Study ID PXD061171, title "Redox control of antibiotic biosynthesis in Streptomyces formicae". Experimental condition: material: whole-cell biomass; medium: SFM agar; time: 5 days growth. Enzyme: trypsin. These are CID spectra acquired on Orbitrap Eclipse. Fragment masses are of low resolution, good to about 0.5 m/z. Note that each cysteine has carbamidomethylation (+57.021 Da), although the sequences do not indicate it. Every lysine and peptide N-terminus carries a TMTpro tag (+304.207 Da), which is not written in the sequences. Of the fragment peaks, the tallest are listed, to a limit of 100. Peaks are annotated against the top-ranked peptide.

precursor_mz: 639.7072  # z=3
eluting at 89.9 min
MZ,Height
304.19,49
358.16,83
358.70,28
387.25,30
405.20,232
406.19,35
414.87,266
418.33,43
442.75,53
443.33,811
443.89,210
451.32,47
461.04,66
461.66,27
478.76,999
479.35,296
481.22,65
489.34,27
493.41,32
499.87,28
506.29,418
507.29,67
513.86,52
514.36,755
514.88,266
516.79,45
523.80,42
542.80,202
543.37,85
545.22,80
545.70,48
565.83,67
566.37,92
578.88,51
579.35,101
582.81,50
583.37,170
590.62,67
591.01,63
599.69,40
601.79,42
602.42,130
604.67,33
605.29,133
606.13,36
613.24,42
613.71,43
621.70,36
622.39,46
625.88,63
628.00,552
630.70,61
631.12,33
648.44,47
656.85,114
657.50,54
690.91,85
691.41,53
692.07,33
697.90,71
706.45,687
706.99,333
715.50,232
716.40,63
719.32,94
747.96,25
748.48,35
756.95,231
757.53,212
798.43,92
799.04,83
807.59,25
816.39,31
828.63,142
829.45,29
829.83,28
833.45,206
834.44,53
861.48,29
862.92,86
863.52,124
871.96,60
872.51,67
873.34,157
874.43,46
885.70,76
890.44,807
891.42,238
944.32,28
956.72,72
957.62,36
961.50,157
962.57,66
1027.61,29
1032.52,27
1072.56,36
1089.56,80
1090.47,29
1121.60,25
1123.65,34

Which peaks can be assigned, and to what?
mz,ion
304.19,y(2)
405.20,y(3)
506.29,y(4)
605.29,y(5)
719.32,y(6)
833.45,y(7)
890.44,y(8)
961.50,y(9)
481.22,y(9)(2+)
1032.52,y(10)
516.79,y(10)(2+)
1089.56,y(11)
545.22,y(11)(2+)
601.79,y(12)(2+)
418.33,b(1)
489.34,b(2)
602.42,b(3)
715.50,b(4)
828.63,b(5)
885.70,b(6)
443.33,b(6)(2+)
956.72,b(7)
1027.61,b(8)
514.36,b(8)(2+)
542.80,b(9)(2+)
656.85,b(11)(2+)
706.45,b(12)(2+)
756.95,b(13)(2+)
387.25,y(3)-H2O
816.39,y(7)-NH3
406.19,y(3) M+1
507.29,y(4) M+1
606.13,y(5) M+1
716.40,b(4) M+1
829.45,b(5) M+1
834.44,y(7) M+1
891.42,y(8) M+1
957.62,b(7) M+1
962.57,y(9) M+1
1090.47,y(11) M+1

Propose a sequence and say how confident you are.
IAILLGAAGNNVTTER
Certainty: high, 99%

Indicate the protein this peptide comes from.
Ribose ABC transport system, periplasmic ribose-binding protein RbsB (KY5_7372c, A0A291QKP0), residues 201 to 216.